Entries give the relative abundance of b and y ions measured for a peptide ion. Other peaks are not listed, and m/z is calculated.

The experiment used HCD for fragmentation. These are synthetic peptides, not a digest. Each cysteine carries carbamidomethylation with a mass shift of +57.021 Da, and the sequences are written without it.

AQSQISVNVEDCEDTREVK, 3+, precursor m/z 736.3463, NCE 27
BEGIN PEAKS
147.113 : 5 (y1)
200.103 : 39 (b2)
246.181 : 5 (y2)
287.135 : 7 (b3)
316.690 : 1 (y5++)
415.194 : 4 (b4)
518.740 : 3 (y8++)
528.278 : 4 (b5)
531.325 : 1 (y4)
576.253 : 2 (y9++)
632.373 : 8 (y5)
640.775 : 3 (y10++)
690.309 : 4 (y11++)
747.330 : 16 (y12++)
796.865 : 13 (y13++)
840.381 : 69 (y14++)
876.442 : 1 (y7)
896.923 : 47 (y15++)
960.952 : 16 (y16++)
1004.468 : 100 (y17++)
1036.473 : 8 (y8)
1151.500 : 6 (y9)
1280.542 : 10 (y10)
1379.611 : 3 (y11)
1493.654 : 6 (y12)
1592.722 : 2 (y13)
1679.754 : 3 (y14)
END PEAKS

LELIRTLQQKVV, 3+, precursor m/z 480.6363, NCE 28
BEGIN PEAKS
118.086 : 2 (y1)
217.155 : 5 (y2)
243.134 : 44 (b2)
301.187 : 1 (y5++)
313.205 : 1 (b5++)
345.250 : 4 (y3)
356.218 : 4 (b3)
363.729 : 1 (b6++)
420.271 : 1 (b7++)
469.302 : 1 (b4)
473.308 : 2 (y4)
484.300 : 7 (b8++)
486.303 : 6 (y8++)
542.846 : 21 (y9++)
548.330 : 1 (b9++)
599.388 : 100 (y10++)
601.367 : 2 (y5)
612.377 : 2 (b10++)
661.911 : 3 (b11++)
663.909 : 44 (y11++)
714.451 : 1 (y6)
726.451 : 4 (b6)
815.499 : 1 (y7)
839.535 : 1 (b7)
967.594 : 1 (b8)
971.600 : 1 (y8)
1095.652 : 1 (b9)
END PEAKS

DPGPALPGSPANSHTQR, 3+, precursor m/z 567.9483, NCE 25
BEGIN PEAKS
175.119 : 3 (y1)
213.087 : 7 (b2)
270.108 : 6 (b3)
371.683 : 2 (y6++)
404.225 : 2 (y3)
438.198 : 3 (b5)
455.728 : 8 (y8++)
499.244 : 2 (y9++)
527.755 : 3 (y10++)
541.284 : 3 (y4)
551.282 : 20 (b6)
576.281 : 100 (y11++)
628.316 : 1 (y5)
632.823 : 9 (y12++)
668.342 : 4 (y13++)
705.357 : 2 (b8)
716.868 : 13 (y14++)
742.359 : 2 (y6)
745.379 : 12 (y15++)
792.389 : 3 (b9)
910.449 : 3 (y8)
1151.555 : 4 (y11)
END PEAKS

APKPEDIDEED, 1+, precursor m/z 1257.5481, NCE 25
BEGIN PEAKS
297.192 : 6 (b3)
523.287 : 11 (b5)
638.314 : 26 (b6)
751.398 : 32 (b7)
866.425 : 32 (b8)
961.363 : 100 (y8)
995.468 : 26 (b9)
1089.458 : 61 (y9)
1124.511 : 48 (b10)
END PEAKS

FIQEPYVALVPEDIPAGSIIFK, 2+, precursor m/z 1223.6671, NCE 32
BEGIN PEAKS
147.113 : 2 (y1)
261.160 : 10 (b2)
294.181 : 6 (y2)
389.218 : 21 (b3)
407.265 : 5 (y3)
518.261 : 15 (b4)
520.349 : 4 (y4)
595.327 : 1 (y11++)
607.381 : 4 (y5)
664.403 : 8 (y6)
693.387 : 1 (y13++)
735.440 : 1 (y7)
778.377 : 4 (b6)
785.448 : 1 (y15++)
832.493 : 58 (y8)
877.445 : 9 (b7)
945.577 : 17 (y9)
948.483 : 8 (b8)
1060.604 : 5 (y10)
1061.567 : 9 (b9)
1093.591 : 1 (y20++)
1160.635 : 4 (b10)
1189.646 : 2 (y11)
1286.699 : 100 (y12)
1385.767 : 18 (y13)
1498.852 : 10 (y14)
1569.889 : 15 (y15)
1668.957 : 3 (y16)
1929.073 : 5 (y18)
END PEAKS

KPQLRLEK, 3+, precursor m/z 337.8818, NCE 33
BEGIN PEAKS
147.113 : 24 (y1)
226.155 : 4 (b2)
276.155 : 5 (y2)
329.716 : 2 (y5++)
389.239 : 5 (y3)
393.745 : 4 (y6++)
433.266 : 4 (b7++)
442.272 : 33 (y7++)
545.341 : 11 (y4)
658.425 : 83 (y5)
786.483 : 100 (y6)
END PEAKS

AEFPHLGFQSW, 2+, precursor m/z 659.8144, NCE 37
BEGIN PEAKS
201.087 : 60 (b2)
205.097 : 100 (y1)
292.129 : 73 (y2)
348.155 : 10 (b3)
420.188 : 4 (y3)
445.208 : 5 (b4)
582.267 : 29 (b5)
624.296 : 3 (y10++)
695.351 : 24 (b6)
737.362 : 3 (y6)
752.373 : 21 (b7)
874.421 : 12 (y7)
899.441 : 18 (b8)
971.473 : 14 (y8)
1027.500 : 13 (b9)
1114.532 : 5 (b10)
1118.542 : 4 (y9)
END PEAKS

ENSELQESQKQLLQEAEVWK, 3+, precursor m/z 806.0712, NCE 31
BEGIN PEAKS
147.113 : 18 (y1)
244.093 : 29 (b2)
331.125 : 9 (b3)
333.192 : 43 (y2)
432.261 : 17 (y3)
561.303 : 4 (y4)
632.340 : 12 (y5)
686.385 : 4 (y11++)
761.383 : 18 (y6)
793.930 : 8 (y13++)
858.452 : 7 (y14++)
889.441 : 29 (y7)
922.481 : 9 (y15++)
928.455 : 100 (b16++)
979.023 : 9 (y16++)
1002.525 : 18 (y8)
1087.060 : 8 (y18++)
1115.609 : 11 (y9)
1243.668 : 9 (y10)
END PEAKS

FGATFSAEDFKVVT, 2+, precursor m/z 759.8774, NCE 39
BEGIN PEAKS
120.066 : 5 (y1)
205.097 : 100 (b2)
219.134 : 8 (y2)
276.134 : 28 (b3)
377.182 : 8 (b4)
446.297 : 7 (y4)
524.250 : 1 (b5)
593.366 : 1 (y5)
611.282 : 1 (b6)
682.320 : 1 (b7)
708.393 : 1 (y6)
811.362 : 1 (b8)
926.389 : 2 (b9)
995.504 : 1 (y9)
1073.457 : 1 (b10)
1300.621 : 1 (b12)
END PEAKS

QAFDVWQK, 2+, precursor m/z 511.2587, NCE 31
BEGIN PEAKS
147.113 : 39 (y1)
200.103 : 19 (b2)
275.171 : 40 (y2)
280.663 : 1 (y4++)
347.171 : 6 (b3)
411.711 : 17 (y6++)
461.251 : 99 (y3)
560.319 : 73 (y4)
675.346 : 100 (y5)
822.414 : 93 (y6)
875.405 : 6 (b7)
893.452 : 22 (y7)
END PEAKS

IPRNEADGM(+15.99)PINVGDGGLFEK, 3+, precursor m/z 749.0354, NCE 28
BEGIN PEAKS
147.113 : 13 (y1)
211.144 : 14 (b2)
276.155 : 6 (y2)
427.212 : 12 (b8++)
500.729 : 43 (b9++)
549.256 : 10 (b10++)
605.798 : 14 (b11++)
623.327 : 43 (y12++)
650.351 : 18 (y6)
662.819 : 18 (b12++)
681.368 : 9 (b6)
712.354 : 17 (b13++)
740.864 : 12 (b14++)
765.378 : 17 (y7)
796.395 : 14 (b7)
822.399 : 79 (y8)
853.416 : 23 (b8)
921.468 : 31 (y9)
985.475 : 8 (b19++)
1000.452 : 100 (b9)
1035.510 : 98 (y10)
1066.507 : 10 (y20++)
1245.647 : 22 (y12)
END PEAKS

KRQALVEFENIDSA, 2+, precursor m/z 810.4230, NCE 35
BEGIN PEAKS
177.087 : 35 (y2)
285.203 : 13 (b2)
292.114 : 8 (y3)
405.198 : 3 (y4)
413.251 : 23 (b7++)
484.299 : 15 (b4)
486.785 : 21 (b8++)
551.306 : 39 (b9++)
597.383 : 50 (b5)
608.328 : 56 (b10++)
664.870 : 15 (b11++)
696.452 : 62 (b6)
722.383 : 13 (b12++)
825.494 : 100 (b7)
972.562 : 28 (b8)
1101.605 : 48 (b9)
1215.648 : 47 (b10)
1443.759 : 3 (b12)
END PEAKS